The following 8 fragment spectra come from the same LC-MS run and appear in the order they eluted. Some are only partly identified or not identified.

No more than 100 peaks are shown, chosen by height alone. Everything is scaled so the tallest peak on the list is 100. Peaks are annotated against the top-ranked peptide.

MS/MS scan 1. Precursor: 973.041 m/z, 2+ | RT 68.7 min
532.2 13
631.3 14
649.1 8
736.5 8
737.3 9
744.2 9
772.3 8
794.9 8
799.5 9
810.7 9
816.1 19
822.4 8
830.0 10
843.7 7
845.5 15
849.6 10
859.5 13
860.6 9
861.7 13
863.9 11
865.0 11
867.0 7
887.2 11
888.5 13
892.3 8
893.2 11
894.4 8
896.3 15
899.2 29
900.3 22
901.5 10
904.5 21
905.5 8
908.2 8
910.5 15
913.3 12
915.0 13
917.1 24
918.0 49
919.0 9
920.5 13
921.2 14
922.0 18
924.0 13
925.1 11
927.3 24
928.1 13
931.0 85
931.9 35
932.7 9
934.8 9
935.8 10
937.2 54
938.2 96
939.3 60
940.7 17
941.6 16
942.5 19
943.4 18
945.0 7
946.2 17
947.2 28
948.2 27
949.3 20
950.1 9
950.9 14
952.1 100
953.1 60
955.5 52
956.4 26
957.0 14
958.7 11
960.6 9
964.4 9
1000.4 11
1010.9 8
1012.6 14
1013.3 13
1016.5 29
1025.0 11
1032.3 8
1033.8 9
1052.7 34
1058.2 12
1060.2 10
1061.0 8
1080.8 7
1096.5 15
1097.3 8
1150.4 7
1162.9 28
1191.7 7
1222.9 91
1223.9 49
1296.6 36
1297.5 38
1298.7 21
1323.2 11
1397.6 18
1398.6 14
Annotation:
* 532.2 = y4
* 843.7 = y7
* 1296.6 = y12
* 1397.6 = y13
* 631.3 = y5 or b6-H2O
* 799.5 = b8-H2O or y15(2+)
* 1398.6 = y13 M+1
Possible identities: {"TFVSITPAEVGVLVGKD(cam)R": "20%", "TFVSITPAEVGVLVGK(cam)DR": "15%"}
These differ only in where the modification sits.

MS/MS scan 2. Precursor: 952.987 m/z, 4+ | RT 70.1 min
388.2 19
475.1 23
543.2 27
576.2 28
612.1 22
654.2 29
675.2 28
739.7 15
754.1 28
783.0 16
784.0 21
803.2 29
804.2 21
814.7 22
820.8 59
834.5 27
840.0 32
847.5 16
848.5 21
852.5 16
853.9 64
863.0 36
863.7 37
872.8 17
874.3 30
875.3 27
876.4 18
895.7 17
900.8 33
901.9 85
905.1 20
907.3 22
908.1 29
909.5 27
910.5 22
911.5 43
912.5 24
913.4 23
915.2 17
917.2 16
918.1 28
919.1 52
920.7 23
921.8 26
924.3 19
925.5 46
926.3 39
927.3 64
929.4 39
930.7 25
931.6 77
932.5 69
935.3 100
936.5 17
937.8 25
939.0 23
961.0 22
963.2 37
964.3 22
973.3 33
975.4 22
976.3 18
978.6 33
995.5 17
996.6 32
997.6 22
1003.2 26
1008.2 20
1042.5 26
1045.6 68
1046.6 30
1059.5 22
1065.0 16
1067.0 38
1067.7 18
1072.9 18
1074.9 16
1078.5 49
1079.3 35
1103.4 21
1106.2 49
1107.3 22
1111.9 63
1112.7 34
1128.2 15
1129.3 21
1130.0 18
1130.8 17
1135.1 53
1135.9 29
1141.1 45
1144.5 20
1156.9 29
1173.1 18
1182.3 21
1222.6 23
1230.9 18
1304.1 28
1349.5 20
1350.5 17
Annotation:
* 388.2 = y4
* 475.1 = y5
* 576.2 = y6
* 675.2 = y7
* 853.9 = y24(3+)
* 840.0 = b16(2+)
* 820.8 = b23(3+)
* 1045.6 = b29(3+)
* 1222.6 = y12 or y23(2+)
Possible identities: {"RAPSVANIGSHC(cam)DLSLKIPEISIQDMTAQ(deam)VTSPSGK": "30%", "RAPSVANIGSHC(cam)DLSLKIPEISIQ(deam)DMTAQVTSPSGK": "30%", "RAPSVANIGSHC(cam)DLSLKIPEISIQDMTAQVTSPSGK isolated at M+1": "10%", "RAPSVAN(deam)IGSHC(cam)DLSLKIPEISIQDMTAQVTSPSGK": "10%"}

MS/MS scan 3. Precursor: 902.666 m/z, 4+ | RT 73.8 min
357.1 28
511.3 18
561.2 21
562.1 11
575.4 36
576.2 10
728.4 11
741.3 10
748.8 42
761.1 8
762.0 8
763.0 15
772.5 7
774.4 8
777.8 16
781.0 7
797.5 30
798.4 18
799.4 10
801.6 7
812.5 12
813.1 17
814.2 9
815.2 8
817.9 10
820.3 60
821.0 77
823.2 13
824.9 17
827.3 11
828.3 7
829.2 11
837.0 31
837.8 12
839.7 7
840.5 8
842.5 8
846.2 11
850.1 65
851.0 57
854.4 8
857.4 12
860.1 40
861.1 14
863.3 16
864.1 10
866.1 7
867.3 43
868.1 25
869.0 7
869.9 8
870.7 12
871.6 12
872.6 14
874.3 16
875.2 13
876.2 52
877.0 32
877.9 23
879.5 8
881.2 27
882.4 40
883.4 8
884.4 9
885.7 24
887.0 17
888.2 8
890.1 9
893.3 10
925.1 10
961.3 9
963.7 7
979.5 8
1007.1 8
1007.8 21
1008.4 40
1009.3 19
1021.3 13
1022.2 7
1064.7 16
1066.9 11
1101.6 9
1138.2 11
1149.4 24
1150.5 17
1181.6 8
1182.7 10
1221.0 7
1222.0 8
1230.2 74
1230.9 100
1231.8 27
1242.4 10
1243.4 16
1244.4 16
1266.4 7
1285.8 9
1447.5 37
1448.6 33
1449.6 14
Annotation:
* 840.5 = y7
* 979.5 = y16(2+)
* 1008.4 = y17(2+)
* 1064.7 = y18(2+)
* 1138.2 = y19(2+)
* 1181.6 = y20(2+)
* 1230.2 = y21(2+)
* 863.3 = y22(3+)
* 561.2 = b4
* 874.3 = b7
* 1021.3 = b8
* 511.3 = b8(2+)
* 1149.4 = b9
* 575.4 = b9(2+)
* 797.5 = b13(2+)
* 1221.0 = y21-H2O(2+)
* 857.4 = b7-NH3 or y22-H2O(3+)
* 1022.2 = b8 M+1
* 1150.5 = b9 M+1
Possible identities: {"FRC(cam)PEALFQPSFLGM(ox)ESC(cam)GIH(cam)ETTFNSIMK": "25%", "FRC(cam)PEALFQPSFLGM(ox)E(cam)SC(cam)GIHETTFNSIMK": "25%", "FRC(cam)PEALFQPSFLGM(ox)ESC(cam)GIHE(cam)TTFNSIMK": "10%"}
These differ only in where the modification sits.

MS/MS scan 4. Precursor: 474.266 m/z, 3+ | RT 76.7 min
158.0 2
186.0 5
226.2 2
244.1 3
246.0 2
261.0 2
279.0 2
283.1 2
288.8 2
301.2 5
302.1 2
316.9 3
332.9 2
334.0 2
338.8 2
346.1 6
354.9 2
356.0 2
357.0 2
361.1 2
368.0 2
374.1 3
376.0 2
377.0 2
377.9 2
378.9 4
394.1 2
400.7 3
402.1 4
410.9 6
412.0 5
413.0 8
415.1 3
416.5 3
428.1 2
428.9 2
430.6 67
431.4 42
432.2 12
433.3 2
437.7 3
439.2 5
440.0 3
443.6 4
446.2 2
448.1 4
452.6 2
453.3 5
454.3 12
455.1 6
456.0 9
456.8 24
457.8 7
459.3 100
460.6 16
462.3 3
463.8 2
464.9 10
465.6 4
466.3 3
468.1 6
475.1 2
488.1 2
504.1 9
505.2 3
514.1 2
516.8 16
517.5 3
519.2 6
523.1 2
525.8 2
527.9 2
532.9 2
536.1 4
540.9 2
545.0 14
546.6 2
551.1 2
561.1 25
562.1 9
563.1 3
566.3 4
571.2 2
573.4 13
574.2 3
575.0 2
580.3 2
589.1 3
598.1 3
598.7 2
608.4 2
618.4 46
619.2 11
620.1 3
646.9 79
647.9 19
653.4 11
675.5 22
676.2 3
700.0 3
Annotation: no assignments
Possible identities: not identified

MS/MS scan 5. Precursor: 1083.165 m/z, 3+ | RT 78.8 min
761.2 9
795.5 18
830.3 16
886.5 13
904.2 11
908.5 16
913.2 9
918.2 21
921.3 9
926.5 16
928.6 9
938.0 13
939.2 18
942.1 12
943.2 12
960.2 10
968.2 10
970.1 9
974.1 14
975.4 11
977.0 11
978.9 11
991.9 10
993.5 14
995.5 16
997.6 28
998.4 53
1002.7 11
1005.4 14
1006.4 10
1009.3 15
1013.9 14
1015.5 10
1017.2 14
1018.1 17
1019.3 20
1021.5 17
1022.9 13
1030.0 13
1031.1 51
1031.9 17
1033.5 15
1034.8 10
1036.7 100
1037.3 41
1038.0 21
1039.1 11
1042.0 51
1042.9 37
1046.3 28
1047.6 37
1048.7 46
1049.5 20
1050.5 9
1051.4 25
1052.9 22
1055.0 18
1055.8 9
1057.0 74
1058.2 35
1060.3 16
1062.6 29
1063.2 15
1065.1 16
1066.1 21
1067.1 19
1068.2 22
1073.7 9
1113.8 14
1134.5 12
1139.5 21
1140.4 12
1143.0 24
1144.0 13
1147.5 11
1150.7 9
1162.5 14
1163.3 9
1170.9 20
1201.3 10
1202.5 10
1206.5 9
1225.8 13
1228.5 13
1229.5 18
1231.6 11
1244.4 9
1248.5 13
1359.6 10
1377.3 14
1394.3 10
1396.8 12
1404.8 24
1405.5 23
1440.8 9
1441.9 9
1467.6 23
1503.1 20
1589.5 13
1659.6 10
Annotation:
* 761.2 = y7
* 908.5 = y8
* 1139.5 = y10
* 1002.7 = y17(2+)
* 1404.8 = y24(2+)
* 998.4 = y26(3+)
* 1359.6 = b12
* 795.5 = b14(2+)
* 1055.0 = b18(2+)
* 1140.4 = y10 M+1
Possible identities: {"(cam)-TPLAGQQFTSRDDDPYC(cam)VAC(cam)FGELFAPK": "30%"}

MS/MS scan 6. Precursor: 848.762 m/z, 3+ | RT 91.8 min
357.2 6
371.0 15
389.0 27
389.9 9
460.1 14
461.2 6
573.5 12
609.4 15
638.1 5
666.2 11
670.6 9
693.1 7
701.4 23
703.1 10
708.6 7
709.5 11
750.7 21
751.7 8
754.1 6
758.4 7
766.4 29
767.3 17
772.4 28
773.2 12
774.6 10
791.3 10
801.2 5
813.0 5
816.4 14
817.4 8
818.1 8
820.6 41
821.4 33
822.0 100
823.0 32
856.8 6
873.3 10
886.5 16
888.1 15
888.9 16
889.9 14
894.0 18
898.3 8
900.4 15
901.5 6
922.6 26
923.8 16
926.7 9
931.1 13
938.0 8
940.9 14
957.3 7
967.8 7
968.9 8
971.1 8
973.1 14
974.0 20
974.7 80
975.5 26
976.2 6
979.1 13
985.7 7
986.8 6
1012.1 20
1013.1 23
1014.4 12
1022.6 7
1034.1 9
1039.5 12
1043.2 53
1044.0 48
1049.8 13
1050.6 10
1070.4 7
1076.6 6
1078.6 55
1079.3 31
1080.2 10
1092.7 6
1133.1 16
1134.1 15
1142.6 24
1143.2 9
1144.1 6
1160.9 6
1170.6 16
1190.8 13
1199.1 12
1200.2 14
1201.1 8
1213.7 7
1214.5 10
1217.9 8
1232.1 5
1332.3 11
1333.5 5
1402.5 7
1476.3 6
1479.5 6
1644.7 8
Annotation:
* 389.0 = y3
* 460.1 = y4
* 573.5 = y5
* 701.4 = y6
* 772.4 = y7
* 900.4 = y8
* 1142.6 = y10
* 1213.7 = y11
* 357.2 = b3
* 975.5 = b9
* 666.2 = b12(2+)
* 1402.5 = b13
* 766.4 = b14(2+)
* 1644.7 = b15
* 922.6 = b17(2+)
* 1043.2 = b19(2+)
* 1078.6 = b20(2+)
* 1143.2 = b21(2+)
* 957.3 = b9-H2O
* 1034.1 = b19-H2O(2+)
* 1190.8 = b22-H2O(2+)
* 389.9 = y3 M+1
* 773.2 = y7 M+1
* 901.5 = y8 M+1
Possible identities: {"(cam)-LEGDSTDLSDQIAELQAQIAELK": "35%"}

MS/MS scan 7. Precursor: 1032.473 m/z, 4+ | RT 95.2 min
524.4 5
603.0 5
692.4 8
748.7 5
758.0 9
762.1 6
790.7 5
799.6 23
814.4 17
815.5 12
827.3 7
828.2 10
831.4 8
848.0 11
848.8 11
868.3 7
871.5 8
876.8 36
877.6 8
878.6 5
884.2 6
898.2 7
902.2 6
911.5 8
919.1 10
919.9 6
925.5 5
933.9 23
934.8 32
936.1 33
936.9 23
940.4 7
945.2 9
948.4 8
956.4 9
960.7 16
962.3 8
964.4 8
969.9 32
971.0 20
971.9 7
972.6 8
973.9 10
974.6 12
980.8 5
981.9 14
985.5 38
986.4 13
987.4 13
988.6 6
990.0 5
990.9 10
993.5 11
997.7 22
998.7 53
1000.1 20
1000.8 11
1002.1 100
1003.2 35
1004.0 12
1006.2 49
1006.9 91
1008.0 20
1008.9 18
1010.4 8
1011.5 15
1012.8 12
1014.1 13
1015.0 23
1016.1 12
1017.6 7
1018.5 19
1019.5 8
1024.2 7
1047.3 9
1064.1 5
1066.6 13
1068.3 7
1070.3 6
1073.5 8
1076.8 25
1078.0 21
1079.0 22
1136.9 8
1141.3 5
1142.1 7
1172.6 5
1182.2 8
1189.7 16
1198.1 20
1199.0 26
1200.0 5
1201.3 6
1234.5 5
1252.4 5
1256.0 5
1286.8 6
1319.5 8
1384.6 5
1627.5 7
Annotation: no assignments
Possible identities: none found

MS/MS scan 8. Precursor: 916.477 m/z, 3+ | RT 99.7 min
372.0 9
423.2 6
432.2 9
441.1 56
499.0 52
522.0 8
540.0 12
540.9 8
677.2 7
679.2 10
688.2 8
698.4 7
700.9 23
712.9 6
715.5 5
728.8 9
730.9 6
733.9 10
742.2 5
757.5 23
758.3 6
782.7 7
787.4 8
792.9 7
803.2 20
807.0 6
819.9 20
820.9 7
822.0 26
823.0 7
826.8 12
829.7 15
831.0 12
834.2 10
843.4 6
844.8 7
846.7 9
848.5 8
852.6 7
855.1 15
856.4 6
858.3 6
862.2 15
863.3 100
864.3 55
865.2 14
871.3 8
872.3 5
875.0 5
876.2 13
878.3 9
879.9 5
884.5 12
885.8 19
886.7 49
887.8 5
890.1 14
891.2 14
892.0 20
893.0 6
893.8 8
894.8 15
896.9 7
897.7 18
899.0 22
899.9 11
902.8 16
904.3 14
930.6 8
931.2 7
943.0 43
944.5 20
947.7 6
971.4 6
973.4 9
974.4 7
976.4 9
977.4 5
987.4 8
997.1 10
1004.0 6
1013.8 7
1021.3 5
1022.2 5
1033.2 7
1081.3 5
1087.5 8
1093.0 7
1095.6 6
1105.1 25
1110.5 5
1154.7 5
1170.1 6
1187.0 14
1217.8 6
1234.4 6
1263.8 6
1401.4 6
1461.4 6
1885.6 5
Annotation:
* 540.0 = y4
* 863.3 = y7
* 432.2 = y7(2+)
* 976.4 = y8
* 730.9 = y12(2+)
* 973.4 = y16(2+)
* 688.2 = b6
* 803.2 = b7
* 700.9 = b12(2+)
* 757.5 = b13(2+)
* 822.0 = b14(2+)
* 886.7 = b15(2+)
* 943.0 = b16(2+)
* 1105.1 = b19(2+)
* 864.3 = y7 M+1
* 977.4 = y8 M+1
Possible identities: {"AQIVFEDLNQELLEELPILYN(deam)SR": "40%"}

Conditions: The protein sample was treated with trypsin for digestion. Fragmentation = CID. Fragment tolerance: 0.5 m/z.